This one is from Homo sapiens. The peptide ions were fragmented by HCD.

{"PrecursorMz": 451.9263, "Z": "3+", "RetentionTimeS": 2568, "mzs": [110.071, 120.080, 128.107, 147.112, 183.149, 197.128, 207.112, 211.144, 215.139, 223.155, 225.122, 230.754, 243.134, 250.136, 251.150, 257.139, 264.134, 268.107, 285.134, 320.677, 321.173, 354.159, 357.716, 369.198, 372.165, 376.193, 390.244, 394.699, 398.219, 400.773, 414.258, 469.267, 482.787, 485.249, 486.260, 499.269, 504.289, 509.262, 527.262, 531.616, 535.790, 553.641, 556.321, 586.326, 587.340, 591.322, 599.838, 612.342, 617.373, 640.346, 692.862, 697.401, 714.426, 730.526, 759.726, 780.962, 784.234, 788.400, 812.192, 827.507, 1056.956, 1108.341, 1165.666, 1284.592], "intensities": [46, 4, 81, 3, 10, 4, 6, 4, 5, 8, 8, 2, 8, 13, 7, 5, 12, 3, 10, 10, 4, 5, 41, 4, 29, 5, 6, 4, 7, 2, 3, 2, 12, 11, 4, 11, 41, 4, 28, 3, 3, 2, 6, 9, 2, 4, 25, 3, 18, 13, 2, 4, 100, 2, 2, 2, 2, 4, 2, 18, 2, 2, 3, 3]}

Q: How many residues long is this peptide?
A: Residues: 11.

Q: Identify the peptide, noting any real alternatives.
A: (ac)-ISFHLPINSRK [very strong]

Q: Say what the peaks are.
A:
- imm(H), 110.071
- imm(F), 120.080
- a1, 128.107
- y1, 147.112
- internal-LP-CO, 183.149
- internal-LP, 211.144
- a2, 215.139
- internal-HL-CO, 223.155
- b2-H2O, 225.122
- b2, 243.134
- internal-HL, 251.150
- internal-FH-CO, 257.139
- b4++, 264.134
- internal-FH, 285.134
- b5++, 320.677
- internal-SFH-H2O, 354.159
- y6++, 357.716
- b6++, 369.198
- internal-SFH, 372.165
- y3, 390.244
- internal-FHL, 398.219
- y7++, 414.258
- y8++, 482.787
- internal-SFHL, 485.249
- a4, 499.269
- y4, 504.289
- b4, 527.262
- y9++, 556.321
- y10-NH3++, 591.322
- y10++, 599.838
- y5, 617.373
- b5, 640.346
- y6-NH3, 697.401
- y6, 714.426
- y7, 827.507